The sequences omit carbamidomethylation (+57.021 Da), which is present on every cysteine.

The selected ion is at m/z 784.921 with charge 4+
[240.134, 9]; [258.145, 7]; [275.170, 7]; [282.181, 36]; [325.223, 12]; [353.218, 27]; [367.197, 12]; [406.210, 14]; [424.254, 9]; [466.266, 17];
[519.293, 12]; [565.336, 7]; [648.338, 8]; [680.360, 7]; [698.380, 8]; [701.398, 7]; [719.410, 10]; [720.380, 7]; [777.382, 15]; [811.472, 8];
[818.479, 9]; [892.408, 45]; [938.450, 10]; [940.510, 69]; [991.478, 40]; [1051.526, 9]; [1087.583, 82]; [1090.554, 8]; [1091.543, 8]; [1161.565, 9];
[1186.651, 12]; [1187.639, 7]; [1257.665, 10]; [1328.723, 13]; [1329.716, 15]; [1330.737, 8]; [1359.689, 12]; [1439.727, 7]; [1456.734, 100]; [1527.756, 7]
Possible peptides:
1. KLVGN[Deamidated]NALEFVAAPALAPPTAVVDEELMQK, probability 50%
2. KLVGNN[Deamidated]ALEFVAAPALAPPTAVVDEELMQK, probability 45%
The site of the modification is ambiguous.
Matched peaks under the best match: 240.134 is int AAP, 258.145 is y2-NH3, 275.170 is y2, 282.181 is int PAL, 353.218 is int APAL, 367.197 is int APPT, 406.210 is y3, 466.266 is int PPTAV, 519.293 is y4, 565.336 is int PPTAVV, 648.338 is y5, 680.360 is b7-H2O, 698.380 is b7, 777.382 is y6, 811.472 is b8, 892.408 is y7, 940.510 is b9, 991.478 is y8, 1087.583 is b10, 1090.554 is y9, 1161.565 is y10, 1186.651 is b11, 1257.665 is b12, 1328.723 is b13, 1329.716 is b13 M+1, 1359.689 is y12, 1439.727 is y13-NH3, 1456.734 is y13, 1527.756 is y14

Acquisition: The sample was obtained from Sordaria macrospora. Sample details: strain: R19027 (wild type); genotype: wild type; genome: PRJNA391581; material: mycelium; time: 7 days; medium: BMM liquid medium; method: trypsin digestion, pH 8. Protease: trypsin.